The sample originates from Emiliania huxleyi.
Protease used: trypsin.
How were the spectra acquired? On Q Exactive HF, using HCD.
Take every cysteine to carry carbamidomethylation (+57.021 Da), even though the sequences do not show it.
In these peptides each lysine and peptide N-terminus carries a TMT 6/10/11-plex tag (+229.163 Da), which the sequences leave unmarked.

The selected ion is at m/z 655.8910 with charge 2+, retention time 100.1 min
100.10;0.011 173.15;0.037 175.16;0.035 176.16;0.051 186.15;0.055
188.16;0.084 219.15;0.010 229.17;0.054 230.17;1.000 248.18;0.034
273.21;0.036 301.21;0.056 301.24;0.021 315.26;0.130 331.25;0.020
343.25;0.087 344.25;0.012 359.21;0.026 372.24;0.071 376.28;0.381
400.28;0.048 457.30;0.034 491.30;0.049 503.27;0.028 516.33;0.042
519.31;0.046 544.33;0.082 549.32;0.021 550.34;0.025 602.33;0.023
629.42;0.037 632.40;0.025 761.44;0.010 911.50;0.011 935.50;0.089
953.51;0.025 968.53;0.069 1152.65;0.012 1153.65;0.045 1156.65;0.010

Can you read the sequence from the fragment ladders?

The precursor sits at m/z 655.8910 with charge 2+, so the neutral mass is 1309.767 Da.

Series: y; read from: C-terminus; start: water plus a proton (19.018):
y1 376.28: +357.26 = K(+229.16)
y2 491.30: +115.02 = D
y ion 911.50: +420.20 = a stretch of undetermined residues
y ion 968.53: +57.03 = G
Last y ion to whole peptide (MH+): 342.24 = L/I with the terminal +229.16

From a start of one proton (1.007), the b ions read from the N-terminal end:
b1 343.25: +342.24 = L/I with the terminal +229.16
b2 400.28: +57.03 = G
b3 457.30: +57.02 = G
b4 544.33: +87.03 = S
b ion 935.50: +391.17 = a stretch of undetermined residues
From the final b ion to the whole peptide (MH+ minus water): 357.26 = K(+229.16)

From b 544.33, y 491.30 and the neutral mass: 276.15 = a gap that may be L/I + Y (this step gives no order)

Partial sequence: LGGS{276.15}DK. Any L could be I.

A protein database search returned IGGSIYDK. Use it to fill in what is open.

276.15: IY, 276.147 by calculation
Total: 1309.765 Da calculated, 1309.767 Da from the precursor.

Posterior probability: 0.99
Peak labels:
230.17  intact tag
315.26  a1
343.25  b1
376.28  y1
400.28  b2
457.30  b3
491.30  y2
516.33  a4
544.33  b4
911.50  y6
935.50  b7
968.53  y7